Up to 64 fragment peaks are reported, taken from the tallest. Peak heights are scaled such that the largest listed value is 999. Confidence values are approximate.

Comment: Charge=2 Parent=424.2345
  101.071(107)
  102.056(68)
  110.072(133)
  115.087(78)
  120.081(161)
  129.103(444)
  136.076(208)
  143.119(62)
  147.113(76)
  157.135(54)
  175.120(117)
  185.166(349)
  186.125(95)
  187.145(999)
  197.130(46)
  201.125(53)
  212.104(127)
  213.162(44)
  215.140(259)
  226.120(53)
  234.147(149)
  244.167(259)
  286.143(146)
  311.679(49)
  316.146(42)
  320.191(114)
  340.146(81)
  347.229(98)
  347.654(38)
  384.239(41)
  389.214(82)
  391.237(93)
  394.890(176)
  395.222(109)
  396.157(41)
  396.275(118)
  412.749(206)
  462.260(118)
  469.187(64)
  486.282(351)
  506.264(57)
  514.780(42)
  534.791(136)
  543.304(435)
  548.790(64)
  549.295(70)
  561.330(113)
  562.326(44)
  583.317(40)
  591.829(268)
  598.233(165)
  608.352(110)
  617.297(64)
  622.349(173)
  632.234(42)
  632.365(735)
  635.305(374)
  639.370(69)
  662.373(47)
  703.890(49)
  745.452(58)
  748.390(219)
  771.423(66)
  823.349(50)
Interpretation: VIEDFPK (almost certain, 99%)
Molecular formula: C40H62N8O12
Calculated monoisotopic mass: 846.4487 Da
Share of listed intensity explained: 24%
Bond coverage: 6 of 6
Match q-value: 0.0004
Protein match: Adenine phosphoribosyltransferase (apt, A0A8S0XBW3)
Location: 9-15
Species: Acididesulfobacillus acetoxydans
Order not shown by the fragments: none
Marked peaks:
  101.071(107) (unknown)
  102.056(68) (imm. E)
  110.072(133) (unknown)
  115.087(78) (unknown)
  120.081(161) (imm. F)
  129.103(444) (y1-H2O)
  136.076(208) (unknown)
  143.119(62) (unknown)
  147.113(76) (y1)
  157.135(54) (unknown)
  175.120(117) (unknown)
  185.166(349) (a2)
  186.125(95) (unknown)
  187.145(999) (unknown)
  197.130(46) (unknown)
  201.125(53) (unknown)
  212.104(127) (unknown)
  213.162(44) (b2)
  215.140(259) (unknown)
  226.120(53) (unknown)
  234.147(149) (unknown)
  244.167(259) (y2)
  286.143(146) (unknown)
  311.679(49) (unknown)
  316.146(42) (unknown)
  320.191(114) (unknown)
  340.146(81) (unknown)
  347.229(98) (unknown)
  347.654(38) (unknown)
  384.239(41) (unknown)
  389.214(82) (unknown)
  391.237(93) (y3)
  394.890(176) (unknown)
  395.222(109) (unknown)
  396.157(41) (unknown)
  396.275(118) (unknown)
  412.749(206) (unknown)
  462.260(118) (unknown)
  469.187(64) (unknown)
  486.282(351) (unknown)
  506.264(57) (y4)
  514.780(42) (unknown)
  534.791(136) (unknown)
  543.304(435) (unknown)
  548.790(64) (unknown)
  549.295(70) (unknown)
  561.330(113) (unknown)
  562.326(44) (unknown)
  583.317(40) (unknown)
  591.829(268) (unknown)
  598.233(165) (unknown)
  608.352(110) (unknown)
  617.297(64) (y5-H2O)
  622.349(173) (unknown)
  632.234(42) (unknown)
  632.365(735) (unknown)
  635.305(374) (y5)
  639.370(69) (unknown)
  662.373(47) (unknown)
  703.890(49) (unknown)
  745.452(58) (unknown)
  748.390(219) (y6)
  771.423(66) (unknown)
  823.349(50) (unknown)
Probable second peptide in the scan: TLAVDLSK [z=2] - 215.140 is b2 | 234.147 is y2 | 347.229 is y3 | 462.260 is y4 | 561.330 is y5 | 632.365 is y6 | 745.452 is y7

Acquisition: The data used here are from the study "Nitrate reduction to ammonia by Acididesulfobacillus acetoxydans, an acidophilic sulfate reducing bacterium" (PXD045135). The sample under study is from Acididesulfobacillus acetoxydans. The protease here was trypsin. Fragmentation: HCD; instrument: Orbitrap Exploris 480.